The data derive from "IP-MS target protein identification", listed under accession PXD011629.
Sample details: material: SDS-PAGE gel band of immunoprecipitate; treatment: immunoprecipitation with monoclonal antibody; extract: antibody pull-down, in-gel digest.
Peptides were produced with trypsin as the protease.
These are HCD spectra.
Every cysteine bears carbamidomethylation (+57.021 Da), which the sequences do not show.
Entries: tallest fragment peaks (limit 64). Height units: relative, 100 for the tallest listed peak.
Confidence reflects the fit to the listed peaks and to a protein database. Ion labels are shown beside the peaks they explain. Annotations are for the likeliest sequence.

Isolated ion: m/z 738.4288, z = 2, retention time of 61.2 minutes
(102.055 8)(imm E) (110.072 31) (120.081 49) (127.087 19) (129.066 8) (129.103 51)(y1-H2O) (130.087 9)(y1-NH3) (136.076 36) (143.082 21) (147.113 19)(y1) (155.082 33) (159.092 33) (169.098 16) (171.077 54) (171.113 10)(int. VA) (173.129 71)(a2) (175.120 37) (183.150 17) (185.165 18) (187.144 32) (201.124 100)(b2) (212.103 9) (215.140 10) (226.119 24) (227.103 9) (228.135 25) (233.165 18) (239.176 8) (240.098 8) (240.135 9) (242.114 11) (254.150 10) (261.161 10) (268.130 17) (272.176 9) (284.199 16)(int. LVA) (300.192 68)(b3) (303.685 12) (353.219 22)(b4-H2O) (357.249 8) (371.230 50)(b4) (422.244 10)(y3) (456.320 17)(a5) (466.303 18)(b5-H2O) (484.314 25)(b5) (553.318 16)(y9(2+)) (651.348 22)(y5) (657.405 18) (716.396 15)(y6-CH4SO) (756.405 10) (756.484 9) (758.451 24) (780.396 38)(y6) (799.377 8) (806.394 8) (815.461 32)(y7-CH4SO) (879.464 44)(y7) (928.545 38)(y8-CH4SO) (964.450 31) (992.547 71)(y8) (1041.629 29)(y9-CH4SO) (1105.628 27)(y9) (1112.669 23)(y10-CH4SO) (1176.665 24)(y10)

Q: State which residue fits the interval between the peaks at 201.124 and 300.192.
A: Spacing 99.068 -> valine (V), residue mass 99.068.

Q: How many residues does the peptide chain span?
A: It contains 13 residues.

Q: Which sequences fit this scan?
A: SLVALLVETQM[Oxidation]KK - firm, 99%

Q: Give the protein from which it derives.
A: SWI/SNF complex subunit SMARCC1 (SMARCC1, Q92922, Homo sapiens), residues 894 to 906; it is shared, with other genes numbering 4.

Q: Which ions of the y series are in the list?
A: y1, y3, y5, y6, y7, y8, y9 and y10.

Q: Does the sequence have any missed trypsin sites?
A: 1: after K12.

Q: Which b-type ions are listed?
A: b2, b3, b4 and b5.